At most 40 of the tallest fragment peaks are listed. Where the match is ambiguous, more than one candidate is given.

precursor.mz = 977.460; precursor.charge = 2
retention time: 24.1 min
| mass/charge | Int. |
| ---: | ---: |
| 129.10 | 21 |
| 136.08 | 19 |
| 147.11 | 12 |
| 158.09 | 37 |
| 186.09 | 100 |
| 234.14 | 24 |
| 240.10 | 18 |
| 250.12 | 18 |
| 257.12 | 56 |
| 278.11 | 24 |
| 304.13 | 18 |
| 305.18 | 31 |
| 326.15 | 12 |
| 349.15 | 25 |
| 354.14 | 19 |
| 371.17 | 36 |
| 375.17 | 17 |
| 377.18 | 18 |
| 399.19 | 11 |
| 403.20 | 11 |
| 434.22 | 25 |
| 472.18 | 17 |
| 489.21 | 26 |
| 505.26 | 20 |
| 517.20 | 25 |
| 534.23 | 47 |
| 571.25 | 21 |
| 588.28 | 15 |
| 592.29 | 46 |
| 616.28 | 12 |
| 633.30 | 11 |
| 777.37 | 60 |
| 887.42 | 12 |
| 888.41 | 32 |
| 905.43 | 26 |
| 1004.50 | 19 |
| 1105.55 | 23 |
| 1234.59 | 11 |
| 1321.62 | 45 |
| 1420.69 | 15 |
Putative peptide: NAANYVSETVQGQSAEASK (99%)
Formula: C80H128N24O33
Order not shown by the fragments: N1-A2, S7-E8, G12-Q13
Assigned peaks: {"129.10": "y1-H2O", "136.08": "Y immonium", "147.11": "y1", "158.09": "a2", "186.09": "b2", "234.14": "y2", "240.10": "b3-NH3", "250.12": "int(NY-CO)", "257.12": "b3", "278.11": "int(NY)", "305.18": "y3", "349.15": "int(ANY)", "354.14": "b4-NH3", "371.17": "b4", "377.18": "int(NYV)", "434.22": "y4", "505.26": "y5", "517.20": "b5-NH3", "534.23": "b5", "592.29": "y6", "616.28": "b6-NH3", "633.30": "b6", "777.37": "y8", "887.42": "y9-H2O", "888.41": "y9-NH3", "905.43": "y9", "1004.50": "y10", "1105.55": "y11", "1321.62": "y13", "1420.69": "y14"}

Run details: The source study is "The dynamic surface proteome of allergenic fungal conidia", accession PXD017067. The sample: organism: Alternaria alternata; material: resting conidia. Protease used: trypsin. Acquired on Q Exactive.